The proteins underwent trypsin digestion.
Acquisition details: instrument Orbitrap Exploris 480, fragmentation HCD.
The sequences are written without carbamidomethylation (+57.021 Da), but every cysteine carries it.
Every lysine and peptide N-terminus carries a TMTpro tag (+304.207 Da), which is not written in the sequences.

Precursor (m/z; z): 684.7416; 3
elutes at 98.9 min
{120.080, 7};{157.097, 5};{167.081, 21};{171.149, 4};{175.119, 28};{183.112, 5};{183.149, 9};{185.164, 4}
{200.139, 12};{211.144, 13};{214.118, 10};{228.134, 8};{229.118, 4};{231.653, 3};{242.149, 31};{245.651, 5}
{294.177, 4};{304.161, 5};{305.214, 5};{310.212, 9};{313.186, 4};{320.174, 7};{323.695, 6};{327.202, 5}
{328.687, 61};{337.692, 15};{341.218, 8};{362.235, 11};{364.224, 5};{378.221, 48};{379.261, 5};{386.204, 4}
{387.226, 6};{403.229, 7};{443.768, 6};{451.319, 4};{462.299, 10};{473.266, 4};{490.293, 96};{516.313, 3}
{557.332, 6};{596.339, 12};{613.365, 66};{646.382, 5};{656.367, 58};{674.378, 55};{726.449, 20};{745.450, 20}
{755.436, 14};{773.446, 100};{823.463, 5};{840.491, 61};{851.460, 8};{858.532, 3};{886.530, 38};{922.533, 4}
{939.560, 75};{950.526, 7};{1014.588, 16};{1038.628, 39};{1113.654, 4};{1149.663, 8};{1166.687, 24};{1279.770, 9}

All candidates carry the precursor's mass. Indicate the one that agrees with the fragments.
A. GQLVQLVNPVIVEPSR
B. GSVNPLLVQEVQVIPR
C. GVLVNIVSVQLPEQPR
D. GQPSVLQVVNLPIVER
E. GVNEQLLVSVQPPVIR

Answer: D

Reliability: high, 99%
Annotated peaks: 175.119: y1, 183.149: internal LP-CO, 200.139: internal QV-CO, 211.144: internal LP, 214.118: internal VN, 228.134: internal QV, 229.118: internal VE, 242.149: internal LQ, 304.161: y2, 305.214: cleaved tag, 310.212: internal PIV, 313.186: internal VVN, 327.202: internal QVV, 341.218: internal VLQ, 362.235: b1, 386.204: y3-NH3, 403.229: y3, 462.299: a2, 473.266: b2-NH3, 490.293: b2, 516.313: y4, 596.339: y5-NH3, 613.365: y5, 646.382: a4, 656.367: b4-H2O, 674.378: b4, 726.449: y6, 745.450: a5, 755.436: b5-H2O, 773.446: b5, 823.463: y7-NH3, 840.491: y7, 858.532: a6, 886.530: b6, 922.533: y8-NH3, 939.560: y8, 1014.588: b7, 1038.628: y9, 1113.654: b8, 1149.663: y10-NH3, 1166.687: y10, 1279.770: y11